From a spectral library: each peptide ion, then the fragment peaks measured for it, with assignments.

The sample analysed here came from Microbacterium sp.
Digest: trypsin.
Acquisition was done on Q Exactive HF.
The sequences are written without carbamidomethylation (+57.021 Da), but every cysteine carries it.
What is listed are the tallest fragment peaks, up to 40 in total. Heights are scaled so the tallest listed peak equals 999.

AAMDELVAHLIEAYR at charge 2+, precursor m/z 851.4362
143.081 90 b2
175.119 133 y1
245.075 111 internal DE
358.157 118
389.148 167 b4
518.194 120 b5
538.258 162 y4
591.006 85
631.280 158 b6
651.348 269 y5
764.431 424 y6
901.494 661 y7
938.448 94 b9
972.530 999 y8
1071.593 670 y9
1184.689 381 y10
1428.744 281 y12
Probability: 99%